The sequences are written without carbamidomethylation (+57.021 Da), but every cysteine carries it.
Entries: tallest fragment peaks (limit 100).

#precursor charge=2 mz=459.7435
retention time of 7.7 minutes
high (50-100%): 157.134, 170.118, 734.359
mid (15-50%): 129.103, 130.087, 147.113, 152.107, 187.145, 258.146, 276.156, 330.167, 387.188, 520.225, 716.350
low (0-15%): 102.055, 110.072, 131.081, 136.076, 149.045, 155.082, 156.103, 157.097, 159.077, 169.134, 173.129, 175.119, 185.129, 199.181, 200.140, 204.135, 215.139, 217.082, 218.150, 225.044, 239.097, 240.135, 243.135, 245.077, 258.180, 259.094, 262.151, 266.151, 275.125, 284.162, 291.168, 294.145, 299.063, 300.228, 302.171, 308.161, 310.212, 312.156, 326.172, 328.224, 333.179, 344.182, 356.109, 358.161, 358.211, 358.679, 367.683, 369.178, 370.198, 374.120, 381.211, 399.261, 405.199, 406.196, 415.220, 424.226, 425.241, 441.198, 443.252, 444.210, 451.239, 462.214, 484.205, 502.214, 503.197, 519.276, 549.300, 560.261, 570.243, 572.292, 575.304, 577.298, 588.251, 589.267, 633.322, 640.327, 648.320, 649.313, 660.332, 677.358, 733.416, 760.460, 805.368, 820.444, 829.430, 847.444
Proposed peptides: {"ALK[hydroxyisobutyryl]DEEK": "90%"}
Molecular formula: C39H67N9O16
Calculated monoisotopic mass: 917.4706 Da
Cleavages seen: 6 of 6
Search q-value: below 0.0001
Residues whose order the peaks leave open: none
Interpreted peaks: a2+ 157.13, y5+ 734.36, y4+ 520.23, y1-H2O+ 129.10, y1+ 147.11, y3-H2O+ 387.19, y2-H2O+ 258.15, y1-NH3+ 130.09, y5-H2O+ 716.35, internal K[hydroxyisobutyryl]D 330.17, y2+ 276.16, y3+ 405.20, b2+ 185.13, y6+ 847.44, internal DE 245.08, internal K[hydroxyisobutyryl]DEE 588.25, y6++ 424.23, internal LK[hydroxyisobutyryl] 328.22, internal DE-CO 217.08, internal LK[hydroxyisobutyryl]D 443.25, y5++ 367.68, internal DEE 374.12, y4-NH3+ 503.20, y4-H2O+ 502.21, y6-H2O+ 829.43, b3+ 399.26, internal EE 259.09, internal LK[hydroxyisobutyryl]-CO 300.23, internal K[hydroxyisobutyryl]D-CO 302.17, y6-H2O++ 415.22, internal LK[hydroxyisobutyryl]DE 572.29, internal DEE-H2O 356.11, y5-H2O++ 358.68, imm. E 102.06

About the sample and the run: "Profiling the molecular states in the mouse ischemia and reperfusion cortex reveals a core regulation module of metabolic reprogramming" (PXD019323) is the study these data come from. Organism of origin: Mus musculus. Proteins were digested with trypsin. MS2 spectra: HCD, acquired on Q Exactive Plus.